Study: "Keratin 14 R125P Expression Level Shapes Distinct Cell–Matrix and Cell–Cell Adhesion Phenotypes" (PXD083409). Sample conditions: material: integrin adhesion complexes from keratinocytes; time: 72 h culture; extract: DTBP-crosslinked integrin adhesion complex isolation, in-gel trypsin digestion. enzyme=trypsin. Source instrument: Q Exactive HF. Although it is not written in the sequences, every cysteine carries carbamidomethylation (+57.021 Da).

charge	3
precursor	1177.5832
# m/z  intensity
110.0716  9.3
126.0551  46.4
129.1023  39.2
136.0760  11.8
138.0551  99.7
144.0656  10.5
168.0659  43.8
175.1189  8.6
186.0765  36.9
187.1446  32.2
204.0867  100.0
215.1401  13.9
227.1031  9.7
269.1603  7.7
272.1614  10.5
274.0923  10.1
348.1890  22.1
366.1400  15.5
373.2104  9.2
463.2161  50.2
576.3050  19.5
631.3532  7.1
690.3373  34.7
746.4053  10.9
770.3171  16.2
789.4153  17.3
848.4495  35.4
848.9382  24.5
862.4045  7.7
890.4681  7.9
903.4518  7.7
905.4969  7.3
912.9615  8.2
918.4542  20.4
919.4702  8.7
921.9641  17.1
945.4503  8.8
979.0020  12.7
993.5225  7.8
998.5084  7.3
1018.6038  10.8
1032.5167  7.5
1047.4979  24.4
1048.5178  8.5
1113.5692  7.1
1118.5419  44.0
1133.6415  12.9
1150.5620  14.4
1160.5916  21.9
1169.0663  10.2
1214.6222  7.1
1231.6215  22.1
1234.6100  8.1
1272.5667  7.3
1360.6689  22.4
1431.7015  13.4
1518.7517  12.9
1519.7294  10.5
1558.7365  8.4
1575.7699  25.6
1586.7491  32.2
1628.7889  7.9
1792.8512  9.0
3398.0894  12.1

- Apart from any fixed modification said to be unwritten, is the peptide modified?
  Yes, it is modified: oxidation on M17 and deamidation on N30.

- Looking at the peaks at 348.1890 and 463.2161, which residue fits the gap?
  The separation is 115.0271, consistent with asparagine (N) with deamidation at residue mass 115.0269.

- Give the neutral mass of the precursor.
  3529.728 Da = 3 × (m/z − 1.00728).

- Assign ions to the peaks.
  y(4) at 348.1890, y(5) +N(deam) at 463.2161, y(6) +L at 576.3050, y(7) +N at 690.3373, y(8) +V at 789.4153, y(9) +E at 918.4542, y(10) +E at 1047.4979, y(11) +A at 1118.5419, y(12) +L at 1231.6215, y(13) +E at 1360.6689, y(14) +A at 1431.7015, y(15) +S at 1518.7517, y(16) +G at 1575.7699, b(2) +TI at 215.1401, b(3) +G at 272.1614, b(4) +T at 373.2104, b(10) at 1018.6038, b(11) +D at 1133.6415, b(12)^2 +Q at 631.3532, b(16)^2 at 848.4495, b(17)^2 +M(ox) at 921.9641, b(22)^2 at 1150.5620, y(1)-H2O at 129.1023, y(16)-NH3 at 1558.7365, b(14)-H2O^2 at 746.4053, b(17)-H2O^2 at 912.9615, b(19)-NH3^2 at 998.5084, a(2) at 187.1446, imm H at 110.0716

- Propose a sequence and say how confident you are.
  1. TIGTKPVAHIDQFTADM(ox)LGSAELAEEVNLN(deam)GSGK (0.99)